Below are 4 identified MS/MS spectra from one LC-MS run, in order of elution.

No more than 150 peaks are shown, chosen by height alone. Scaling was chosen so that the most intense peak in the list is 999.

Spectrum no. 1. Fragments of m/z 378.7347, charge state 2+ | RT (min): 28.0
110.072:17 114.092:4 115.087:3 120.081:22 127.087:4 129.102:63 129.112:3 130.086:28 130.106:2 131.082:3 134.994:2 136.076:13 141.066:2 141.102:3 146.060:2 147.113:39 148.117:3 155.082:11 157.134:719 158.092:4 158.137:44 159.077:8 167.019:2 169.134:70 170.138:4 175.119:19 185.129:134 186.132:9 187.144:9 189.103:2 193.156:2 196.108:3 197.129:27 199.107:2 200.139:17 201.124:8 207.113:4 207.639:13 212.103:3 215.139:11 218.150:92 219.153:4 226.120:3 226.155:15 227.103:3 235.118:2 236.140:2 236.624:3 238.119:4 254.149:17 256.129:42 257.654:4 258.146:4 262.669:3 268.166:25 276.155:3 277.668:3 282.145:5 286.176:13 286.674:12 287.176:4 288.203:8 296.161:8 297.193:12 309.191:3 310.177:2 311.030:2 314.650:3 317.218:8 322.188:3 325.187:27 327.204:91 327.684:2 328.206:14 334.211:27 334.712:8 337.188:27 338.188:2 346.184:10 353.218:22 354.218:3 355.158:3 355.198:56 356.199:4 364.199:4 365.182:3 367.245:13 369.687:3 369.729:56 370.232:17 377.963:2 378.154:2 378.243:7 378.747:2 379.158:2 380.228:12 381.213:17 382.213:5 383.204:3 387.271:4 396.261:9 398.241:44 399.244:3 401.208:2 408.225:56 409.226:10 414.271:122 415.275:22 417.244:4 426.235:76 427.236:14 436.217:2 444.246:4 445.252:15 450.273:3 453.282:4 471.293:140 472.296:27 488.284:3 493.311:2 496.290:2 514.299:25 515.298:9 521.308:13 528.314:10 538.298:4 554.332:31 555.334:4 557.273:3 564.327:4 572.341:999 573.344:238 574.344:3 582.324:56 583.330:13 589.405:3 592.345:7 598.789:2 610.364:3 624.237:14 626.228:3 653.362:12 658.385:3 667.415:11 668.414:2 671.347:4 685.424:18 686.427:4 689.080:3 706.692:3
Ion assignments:
ion	m/z
int GP-CO	127.087
y1-H2O	129.102
y1-NH3	130.086
y1-H2O isotope	130.106
int TG-CO	131.082
int TG-H2O	141.066
y1	147.113
y1 isotope	148.117
int GP	155.082
a2	157.134
a2 isotope	158.137
int TG	159.077
int PV-CO	169.134
int PV-CO isotope	170.138
b2	185.129
b2 isotope	186.132
int IT-CO	187.144
int PV	197.129
y2-H2O	200.139
y2-NH3	201.124
y4 2+	207.639
int IT	215.139
y2	218.150
y2 isotope	219.153
int TGP-H2O	238.119
int GPV	254.149
int TGP	256.129
b3-H2O	268.166
y6-H2O 2+	277.668
b3	286.176
y6 2+	286.674
y6 2+ isotope	287.176
y3	317.218
b4-H2O	325.187
y7-H2O 2+	334.211
y7-H2O 2+ isotope	334.712
int TGPV	355.198
int TGPV isotope	356.199
parent-H2O 2+	369.729
parent-H2O 2+ isotope	370.232
y4-H2O	396.261
y4	414.271
y4 isotope	415.275
y5	471.293
y5 isotope	472.296
b6-H2O	521.308
y6-H2O	554.332
y6-H2O isotope	555.334
y6	572.341
y6 isotope	573.344
y6 2nd isotope	574.344
b7-H2O	592.345
y7-H2O	667.415
y7-H2O isotope	668.414
y7	685.424
y7 isotope	686.427
Match: AITGPVAK
Match confidence: 99%

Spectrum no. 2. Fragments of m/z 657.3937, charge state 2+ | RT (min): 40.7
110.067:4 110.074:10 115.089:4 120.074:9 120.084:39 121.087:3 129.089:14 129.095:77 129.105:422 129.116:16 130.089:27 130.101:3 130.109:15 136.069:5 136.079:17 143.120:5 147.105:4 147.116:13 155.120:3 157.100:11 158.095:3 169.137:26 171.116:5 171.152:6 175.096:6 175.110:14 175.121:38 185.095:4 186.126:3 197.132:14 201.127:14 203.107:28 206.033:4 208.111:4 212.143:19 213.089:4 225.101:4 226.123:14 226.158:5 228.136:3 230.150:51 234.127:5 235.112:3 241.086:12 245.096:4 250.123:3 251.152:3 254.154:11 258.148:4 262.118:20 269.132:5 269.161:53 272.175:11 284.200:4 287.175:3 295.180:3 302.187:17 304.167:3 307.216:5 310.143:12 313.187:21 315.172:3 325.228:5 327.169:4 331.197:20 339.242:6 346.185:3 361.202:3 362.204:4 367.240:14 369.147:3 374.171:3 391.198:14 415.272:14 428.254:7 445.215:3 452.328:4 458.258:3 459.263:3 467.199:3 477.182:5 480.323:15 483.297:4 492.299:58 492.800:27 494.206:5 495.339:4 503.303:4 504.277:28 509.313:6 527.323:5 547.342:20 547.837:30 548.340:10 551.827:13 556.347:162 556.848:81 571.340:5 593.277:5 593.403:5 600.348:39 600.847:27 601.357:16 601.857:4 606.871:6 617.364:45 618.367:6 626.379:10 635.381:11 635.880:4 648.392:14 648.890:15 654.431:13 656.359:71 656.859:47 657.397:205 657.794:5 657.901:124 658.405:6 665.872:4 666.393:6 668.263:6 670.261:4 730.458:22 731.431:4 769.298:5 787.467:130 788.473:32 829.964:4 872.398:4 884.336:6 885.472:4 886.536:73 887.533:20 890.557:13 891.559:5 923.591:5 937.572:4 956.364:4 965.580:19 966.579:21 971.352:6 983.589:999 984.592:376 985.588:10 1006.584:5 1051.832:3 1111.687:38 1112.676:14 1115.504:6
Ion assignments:
ion	m/z
R immonium	129.116
y1-NH3	158.095
a2	175.110
y1	175.121
b2-H2O	185.095
b2	203.107
int TK	230.150
int GLL	284.200
y2	304.167
b3-H2O	313.187
b3	331.197
y3-NH3	374.171
y3	391.198
b4	428.254
int PVGLL	480.323
y9-H2O 2+	483.297
y9 2+	492.299
y9 2+ isotope	492.800
y4	504.277
b5-H2O	509.313
b5	527.323
y10-H2O 2+	547.342
y10-NH3 2+	547.837
y10-NH3 2+ isotope	548.340
y10 2+	556.347
y10 2+ isotope	556.848
int PVGLLL	593.403
y5-NH3	600.348
y11 2+	606.871
y5	617.364
y5 isotope	618.367
parent-H2O 2+	648.392
parent-NH3 2+	648.890
parent 2+	657.397
parent 2+ isotope	657.901
parent 2+ 2nd isotope	658.405
y6	730.458
y7	787.467
y7 isotope	788.473
y8	886.536
y8 isotope	887.533
b9	923.591
y9-H2O	965.580
y9-NH3	966.579
y9	983.589
y9 isotope	984.592
y9 2nd isotope	985.588
y10	1111.687
Match: TTKPVGLLLSER
Match confidence: 99%

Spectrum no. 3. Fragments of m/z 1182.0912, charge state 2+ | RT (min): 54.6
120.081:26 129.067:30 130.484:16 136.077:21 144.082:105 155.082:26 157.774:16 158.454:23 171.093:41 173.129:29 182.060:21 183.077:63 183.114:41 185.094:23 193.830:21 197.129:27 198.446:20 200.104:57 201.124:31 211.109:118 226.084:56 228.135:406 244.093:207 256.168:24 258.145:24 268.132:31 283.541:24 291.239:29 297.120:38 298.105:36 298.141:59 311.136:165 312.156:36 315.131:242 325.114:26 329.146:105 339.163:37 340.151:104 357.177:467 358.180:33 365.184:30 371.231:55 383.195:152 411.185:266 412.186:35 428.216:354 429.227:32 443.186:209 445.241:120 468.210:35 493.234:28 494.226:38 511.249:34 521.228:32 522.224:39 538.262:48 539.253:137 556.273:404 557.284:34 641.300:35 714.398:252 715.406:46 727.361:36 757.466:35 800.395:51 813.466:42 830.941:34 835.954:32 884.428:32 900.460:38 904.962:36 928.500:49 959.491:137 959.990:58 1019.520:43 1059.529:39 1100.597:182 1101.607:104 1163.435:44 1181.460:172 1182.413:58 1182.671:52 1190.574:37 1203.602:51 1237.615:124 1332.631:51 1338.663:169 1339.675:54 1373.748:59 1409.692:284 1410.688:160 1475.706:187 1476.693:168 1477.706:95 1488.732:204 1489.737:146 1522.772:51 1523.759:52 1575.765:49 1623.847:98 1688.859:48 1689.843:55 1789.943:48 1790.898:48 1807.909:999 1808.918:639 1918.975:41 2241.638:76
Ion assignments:
ion	m/z
int SL-CO	173.129
int SL-H2O	183.114
int AQ	200.104
int SL	201.124
b2-NH3	211.109
int NE-H2O	226.084
b2	228.135
int NE	244.093
int NEA-H2O	297.120
int EAQ-H2O	311.136
int NEA	315.131
int EAQ	329.146
b3-H2O	339.163
b3-NH3	340.151
b3	357.177
b3 isotope	358.180
b4-NH3	411.185
b4-NH3 isotope	412.186
b4	428.216
int NEAQ	443.186
b5-H2O	538.262
b5-NH3	539.253
b5	556.273
y18-H2O 2+	959.491
y18-H2O 2+ isotope	959.990
y9	1019.520
y20-H2O 2+	1059.529
y11	1237.615
y12	1338.663
y12 isotope	1339.675
y13	1409.692
y13 isotope	1410.688
y14	1522.772
y15	1623.847
y17-NH3	1790.898
y17	1807.909
y17 isotope	1808.918
y18-NH3	1918.975
Match: LNEAQPSTIATSMRDSLIDSLT
Match confidence: 90%

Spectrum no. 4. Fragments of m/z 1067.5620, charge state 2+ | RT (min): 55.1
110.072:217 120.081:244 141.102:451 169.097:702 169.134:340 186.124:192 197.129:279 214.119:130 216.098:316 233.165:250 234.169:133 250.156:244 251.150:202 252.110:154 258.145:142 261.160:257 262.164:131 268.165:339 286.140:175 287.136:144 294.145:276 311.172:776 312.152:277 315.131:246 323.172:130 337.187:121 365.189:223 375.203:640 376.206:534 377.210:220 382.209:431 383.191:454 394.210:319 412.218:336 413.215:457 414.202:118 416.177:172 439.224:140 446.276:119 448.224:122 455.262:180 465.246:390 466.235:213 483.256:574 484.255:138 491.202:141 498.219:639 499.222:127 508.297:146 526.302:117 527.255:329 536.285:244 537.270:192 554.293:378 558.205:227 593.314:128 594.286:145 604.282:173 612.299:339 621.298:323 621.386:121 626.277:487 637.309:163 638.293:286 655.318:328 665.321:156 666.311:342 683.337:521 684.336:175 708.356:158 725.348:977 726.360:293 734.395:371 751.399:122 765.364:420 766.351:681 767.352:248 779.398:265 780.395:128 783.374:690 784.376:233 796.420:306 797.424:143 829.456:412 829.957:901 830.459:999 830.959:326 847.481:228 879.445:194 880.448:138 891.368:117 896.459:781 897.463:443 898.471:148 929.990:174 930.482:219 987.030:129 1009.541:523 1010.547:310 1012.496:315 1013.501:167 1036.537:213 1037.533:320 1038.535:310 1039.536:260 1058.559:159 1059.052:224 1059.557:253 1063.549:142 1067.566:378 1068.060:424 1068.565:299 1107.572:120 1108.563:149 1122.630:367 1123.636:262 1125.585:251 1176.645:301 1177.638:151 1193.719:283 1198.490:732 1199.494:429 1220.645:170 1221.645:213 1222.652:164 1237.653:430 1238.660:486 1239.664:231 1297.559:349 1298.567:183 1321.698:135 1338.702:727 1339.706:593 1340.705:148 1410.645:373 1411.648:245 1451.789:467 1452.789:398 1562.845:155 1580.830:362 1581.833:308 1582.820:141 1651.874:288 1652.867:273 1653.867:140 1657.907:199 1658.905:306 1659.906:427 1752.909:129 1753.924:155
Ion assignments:
ion	m/z
H immonium	110.072
a2	141.102
b2	169.097
int PV-CO	169.134
int VN-CO	186.124
int PV	197.129
int VN	214.119
int NT	216.098
b3-H2O	250.156
int HI	251.150
int NH	252.110
y3-H2O	258.145
b3	268.165
int NTA	287.136
int PVN	311.172
b4	382.209
int PVNT	412.218
y4	413.215
int NTAE	416.177
a5	455.262
b5-H2O	465.246
b5-NH3	466.235
b5	483.256
int IQQN	484.255
a6	526.302
y5	527.255
b6-H2O	536.285
b6-NH3	537.270
b6	554.293
int PVNTAE	612.299
y6-H2O	637.309
y6-NH3	638.293
y6	655.318
b7-H2O	665.321
b7-NH3	666.311
b7	683.337
b7 isotope	684.336
y7-H2O	765.364
y7-NH3	766.351
y7-NH3 isotope	767.352
b8-NH3	779.398
b8-NH3 isotope	780.395
y7	783.374
y7 isotope	784.376
b8	796.420
b8 isotope	797.424
y8	896.459
y8 isotope	897.463
y8 2nd isotope	898.471
b17 2+	929.990
y9	1009.541
y9 isotope	1010.547
b10	1012.496
b10 isotope	1013.501
parent-H2O 2+	1058.559
parent-H2O 2+ isotope	1059.052
parent-H2O 2+ 2nd isotope	1059.557
parent 2+	1067.566
parent 2+ isotope	1068.060
parent 2+ 2nd isotope	1068.565
b11-H2O	1107.572
b11-NH3	1108.563
y10	1122.630
y10 isotope	1123.636
b11	1125.585
b12-H2O	1220.645
b12-NH3	1221.645
b12-NH3 isotope	1222.652
y11	1237.653
b12	1238.660
b12 isotope	1239.664
y12	1338.702
y12 isotope	1339.706
y12 2nd isotope	1340.705
y13	1451.789
y13 isotope	1452.789
y14	1580.830
y14 isotope	1581.833
y15	1651.874
y15 isotope	1652.867
y15 2nd isotope	1653.867
y16	1752.909
y16 isotope	1753.924
Match: APVNTAELTDLLIQQNHIGS
Match confidence: 99%

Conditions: The sample was taken from Homo sapiens. Fragmentation used: HCD.